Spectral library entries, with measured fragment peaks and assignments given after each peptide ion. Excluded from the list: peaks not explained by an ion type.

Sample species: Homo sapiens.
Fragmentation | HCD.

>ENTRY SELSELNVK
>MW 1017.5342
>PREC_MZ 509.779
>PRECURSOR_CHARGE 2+
m/z  RelativeIntensity  assignment
129.104  21.2  y1-H2O
130.087  7.8  y1-NH3
147.114  12.4  y1
173.130  2.8  internal LS-CO
183.114  1.9  internal LS-H2O
189.089  86.5  a2
199.073  2.6  b2-H2O
200.142  1.8  internal LN-CO
201.125  4.3  internal LS
214.121  1.7  internal NV
215.141  10.9  internal EL-CO
217.084  100.0  b2
225.124  2.0  internal EL-H2O
228.137  10.2  internal LN
243.137  2.4  internal EL
246.184  4.6  y2
312.158  9.5  b3-H2O
327.204  3.5  internal LNV
330.171  13.1  b3
343.201  3.5  y3-NH3
360.228  13.1  y3
444.212  7.7  internal SELN
473.314  13.0  y4
584.346  3.0  y5-H2O
602.354  12.6  y5
689.389  57.6  y6
784.468  3.6  y7-H2O
802.475  46.0  y7
Chance of being right: 99%

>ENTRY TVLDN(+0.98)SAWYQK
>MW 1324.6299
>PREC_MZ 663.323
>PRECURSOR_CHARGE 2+
m/z  RelativeIntensity  assignment
129.102  8.0  y1-H2O
136.075  2.2  Y immonium
147.112  2.3  y1
173.129  100.0  a2
201.123  62.4  b2
229.120  3.1  internal LD
258.146  3.2  y2-NH3
275.171  2.0  y2
314.207  3.0  b3
438.234  16.7  y3
624.315  4.0  y4
695.353  4.8  y5
782.385  12.8  y6
897.411  33.5  y7
1012.438  37.2  y8
1125.519  36.3  y9
Chance of being right: 99%